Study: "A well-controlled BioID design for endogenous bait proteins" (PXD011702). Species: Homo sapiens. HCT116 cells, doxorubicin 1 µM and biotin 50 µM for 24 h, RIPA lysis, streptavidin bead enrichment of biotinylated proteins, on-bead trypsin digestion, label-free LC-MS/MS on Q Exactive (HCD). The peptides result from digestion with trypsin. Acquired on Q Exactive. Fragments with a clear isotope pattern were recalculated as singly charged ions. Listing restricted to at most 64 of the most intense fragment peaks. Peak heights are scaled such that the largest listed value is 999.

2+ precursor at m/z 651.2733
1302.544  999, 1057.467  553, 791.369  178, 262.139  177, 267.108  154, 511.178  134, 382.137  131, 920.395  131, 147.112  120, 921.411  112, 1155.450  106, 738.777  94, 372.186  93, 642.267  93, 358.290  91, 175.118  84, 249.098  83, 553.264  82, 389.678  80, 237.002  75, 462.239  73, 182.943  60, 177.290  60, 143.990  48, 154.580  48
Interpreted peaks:
  147.11 y1
  382.14 b3
  462.24 y4
  511.18 b4
  642.27 parent-H2O 2+
  791.37 y7
  920.40 y8
  1057.47 y9
  1155.45 b10
Matches: {"EDHENSQNNSK": "99%"}
Mods: none
Molecular formula: C49H76N18O24
Monoisotopic mass: 1300.5280 Da
Mass error: +3.1 ppm
Species: Homo sapiens
Precursor neutral mass: 1300.532 Da
Order taken from the database: E1-D2, N5-Q7, N8-S10